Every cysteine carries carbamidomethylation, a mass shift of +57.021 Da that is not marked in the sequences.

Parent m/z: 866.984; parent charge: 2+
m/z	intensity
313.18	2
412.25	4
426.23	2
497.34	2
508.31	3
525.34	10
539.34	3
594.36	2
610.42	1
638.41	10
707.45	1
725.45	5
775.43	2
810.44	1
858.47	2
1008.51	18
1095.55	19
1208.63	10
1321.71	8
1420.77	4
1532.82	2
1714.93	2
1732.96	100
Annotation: b(3)+ (313.18), b(4)+ (412.25), a(5)+ (497.34), b(5)-NH3+ (508.31), b(5)+ (525.34), b(6)+ (638.41), b(7)+ (725.45), y(15)++ (810.44), precursor-NH3++ (858.47), y(9)+ (1008.51), y(10)+ (1095.55), y(11)+ (1208.63), y(12)+ (1321.71), y(13)+ (1420.77), precursor+ (1732.96)
Candidate: LAQVLISPTGDVINHR
Confidence: strong, 90%
Molecular formula: C76H129N23O23
Matched intensity: 94%
Bond coverage: 6 of 15
Organism: Periconia digitata
Precursor neutral mass: 1731.953 Da

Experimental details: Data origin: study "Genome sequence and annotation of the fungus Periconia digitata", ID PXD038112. The biological source of the sample is Periconia digitata. Experimental condition: strain: Y3 (CNCM I-4278); material: mycelium. Proteolytic enzyme: trypsin. The data come from timsTOF Pro.